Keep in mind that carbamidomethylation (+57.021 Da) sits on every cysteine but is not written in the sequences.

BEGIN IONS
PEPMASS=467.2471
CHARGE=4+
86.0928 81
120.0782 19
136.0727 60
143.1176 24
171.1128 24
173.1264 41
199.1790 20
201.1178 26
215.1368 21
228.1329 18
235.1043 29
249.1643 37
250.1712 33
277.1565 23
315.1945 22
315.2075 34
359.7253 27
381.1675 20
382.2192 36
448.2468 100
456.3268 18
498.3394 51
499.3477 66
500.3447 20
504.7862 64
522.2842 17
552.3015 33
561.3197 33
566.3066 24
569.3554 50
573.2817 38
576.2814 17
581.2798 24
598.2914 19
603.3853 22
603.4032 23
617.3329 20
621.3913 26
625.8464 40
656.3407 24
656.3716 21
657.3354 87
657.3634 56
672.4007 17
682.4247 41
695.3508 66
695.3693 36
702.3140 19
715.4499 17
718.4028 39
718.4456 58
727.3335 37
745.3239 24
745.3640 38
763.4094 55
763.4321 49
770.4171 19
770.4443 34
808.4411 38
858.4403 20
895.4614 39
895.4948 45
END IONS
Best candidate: SLQDTAELLSLENHPAK, probability 0.99
Formula: C80H132N22O29
Theoretical neutral mass: 1864.9531 Da
Share of listed intensity explained: 23%
Bonds covered: 8 of 16
Organism: Homo sapiens
Peak labels:
* 173.1264 = a2
* 315.2075 = y3
* 504.7862 = y9^2
* 561.3197 = y10^2
* 566.3066 = y5
* 598.2914 = b6-H2O
* 617.3329 = y11-NH3^2
* 625.8464 = y11^2
* 695.3508 = y6
* 727.3335 = b7-H2O
* 745.3239 = b7
* 808.4411 = y7
* 858.4403 = b8
* 895.4614 = y8

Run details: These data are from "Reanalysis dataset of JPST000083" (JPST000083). The material is from Homo sapiens. Conditions of this sample: strain: 414C2 induced pluripotent stem cell line; material: cells. Digest: trypsin. What were the spectra measured on? TripleTOF 5600.